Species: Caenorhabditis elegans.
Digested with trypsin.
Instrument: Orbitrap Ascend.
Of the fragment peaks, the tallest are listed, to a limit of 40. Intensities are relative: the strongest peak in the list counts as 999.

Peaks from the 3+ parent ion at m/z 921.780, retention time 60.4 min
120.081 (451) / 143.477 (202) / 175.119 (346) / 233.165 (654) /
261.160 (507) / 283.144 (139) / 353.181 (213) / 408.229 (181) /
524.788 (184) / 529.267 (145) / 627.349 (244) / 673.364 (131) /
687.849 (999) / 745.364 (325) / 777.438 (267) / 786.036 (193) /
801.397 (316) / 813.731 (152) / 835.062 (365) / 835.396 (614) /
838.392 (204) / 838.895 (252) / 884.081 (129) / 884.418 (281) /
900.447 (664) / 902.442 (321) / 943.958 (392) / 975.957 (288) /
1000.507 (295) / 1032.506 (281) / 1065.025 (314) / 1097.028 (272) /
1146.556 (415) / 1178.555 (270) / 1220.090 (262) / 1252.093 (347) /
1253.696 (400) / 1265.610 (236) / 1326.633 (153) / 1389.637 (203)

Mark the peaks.
175.119 is y1 +R; 777.438 is y6; 524.788 is y8^2 +RD; 687.849 is y11^2 +NPD; 745.364 is y12^2 +D; 838.392 is y14^2 +AD; 902.442 is y15^2 +K; 975.957 is y16^2 +M(ox); 1032.506 is y17^2 +I; 1097.028 is y18^2 +E; 1178.555 is y19^2 +Y; 786.036 is y19^3; 1252.093 is y20^2 +F; 835.062 is y20^3; 884.081 is y21^3 +F; 261.160 is b2 +LF; 408.229 is b3 +F; 1389.637 is b11; 1146.556 is y9-17; 943.958 is y16-64^2; 1000.507 is y17-64^2; 1065.025 is y18-64^2; 1220.090 is y20-64^2; 233.165 is a2; 900.447 is p-64^3; 120.081 is F immonium; 835.396 is y20^3 isotope; 838.895 is y14^2 isotope; 884.418 is y21^3 isotope

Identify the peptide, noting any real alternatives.
LFFYEIM(ox)KADDNPDRDWFGVIR [high, 99%]